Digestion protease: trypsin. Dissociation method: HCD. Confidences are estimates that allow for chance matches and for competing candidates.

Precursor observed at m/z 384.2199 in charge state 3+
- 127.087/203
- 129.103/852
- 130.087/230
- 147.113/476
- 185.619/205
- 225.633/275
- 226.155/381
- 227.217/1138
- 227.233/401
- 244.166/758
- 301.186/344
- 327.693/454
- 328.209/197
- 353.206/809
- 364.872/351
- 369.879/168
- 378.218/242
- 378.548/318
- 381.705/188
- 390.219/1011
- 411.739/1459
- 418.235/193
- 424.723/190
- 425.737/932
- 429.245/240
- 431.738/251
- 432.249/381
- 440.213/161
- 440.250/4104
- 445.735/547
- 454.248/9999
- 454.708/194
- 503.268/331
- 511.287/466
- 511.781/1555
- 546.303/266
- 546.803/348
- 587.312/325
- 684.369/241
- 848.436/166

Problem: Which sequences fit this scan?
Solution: {"RGRPPGTGAGPK": "confident"}

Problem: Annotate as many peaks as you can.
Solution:
  129.103 y(1)-H2O+
  130.087 y(1)-NH3+
  147.113 y(1)+
  185.619 b(3)++
  225.633 b(4)-NH3++
  226.155 y(2)-H2O+
  244.166 y(2)+
  301.186 y(3)+
  353.206 b(3)-NH3+
  378.218 p-H2O+++
  378.548 p-NH3+++
  381.705 b(8)-NH3++
  390.219 b(8)++
  425.737 b(9)++
  429.245 y(5)+
  445.735 b(10)-NH3++
  454.248 b(10)++
  587.312 y(7)+
  684.369 y(8)+

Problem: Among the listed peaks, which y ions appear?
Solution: y1, y2, y3, y5, y7 and y8.

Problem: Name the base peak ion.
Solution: m/z 454.248, ion b(10)++, the first 10 residues (RGRPPGTGAG), charge 2+.

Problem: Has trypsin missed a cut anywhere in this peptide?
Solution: Total missed: 1 (after R1).

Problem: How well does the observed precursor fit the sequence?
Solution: Against the calculated m/z of 384.2195, the error is +1.0 ppm.